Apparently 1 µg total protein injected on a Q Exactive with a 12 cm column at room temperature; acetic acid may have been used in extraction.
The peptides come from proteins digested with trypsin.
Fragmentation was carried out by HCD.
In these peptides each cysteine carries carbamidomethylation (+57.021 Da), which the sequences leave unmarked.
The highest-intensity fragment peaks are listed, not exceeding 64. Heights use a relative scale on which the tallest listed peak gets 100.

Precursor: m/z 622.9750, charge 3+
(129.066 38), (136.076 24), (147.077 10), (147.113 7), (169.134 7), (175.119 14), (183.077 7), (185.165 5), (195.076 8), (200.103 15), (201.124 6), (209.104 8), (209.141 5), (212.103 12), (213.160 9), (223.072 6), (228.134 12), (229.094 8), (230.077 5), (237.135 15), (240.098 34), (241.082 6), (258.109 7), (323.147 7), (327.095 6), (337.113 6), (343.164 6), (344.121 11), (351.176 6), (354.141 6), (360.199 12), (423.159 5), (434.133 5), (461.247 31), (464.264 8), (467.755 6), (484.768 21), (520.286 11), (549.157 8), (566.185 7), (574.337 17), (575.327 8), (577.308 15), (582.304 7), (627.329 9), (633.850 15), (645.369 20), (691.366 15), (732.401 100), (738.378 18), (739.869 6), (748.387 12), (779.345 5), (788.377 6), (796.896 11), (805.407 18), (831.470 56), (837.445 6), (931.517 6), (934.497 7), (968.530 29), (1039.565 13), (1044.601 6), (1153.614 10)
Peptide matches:
1. EQNNDLNAHVSALTGQR, 0.99
Modified residues: none
Formula: C75H123N27O29
Calculated monoisotopic mass: 1865.8980 Da
Intensity explained: 63%
Cleavages seen: 14 of 16
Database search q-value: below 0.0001
Observed mass: 1865.903 Da
Fragment ions: y1 at 175.12, int(AH) at 209.10, int(LN) at 228.13, int(NN) at 229.09, int(ND) at 230.08, b2-H2O at 240.10, b2-NH3 at 241.08, b2 at 258.11, int(NAH) at 323.15, int(NDL) at 343.16, int(NND) at 344.12, b3-H2O at 354.14, y3 at 360.20, y4 at 461.25, y9++ at 484.77, y10++ at 520.29, y5 at 574.34, y11++ at 577.31, y12++ at 633.85, y6 at 645.37, y13++ at 691.37, y7 at 732.40, y14-NH3++ at 739.87, y14++ at 748.39, y15-NH3++ at 796.90, y15++ at 805.41, y8 at 831.47, y9 at 968.53, y10 at 1039.57, y11 at 1153.61
Another precursor seems to contribute: VHNLYYSGPVYNNTVK/3 at m/z 623.32, with y1 at 147.11, b2 at 237.14, b3 at 351.18, b4 at 464.26, b5 at 627.33, y6 at 738.38, y7 at 837.45, y8 at 934.50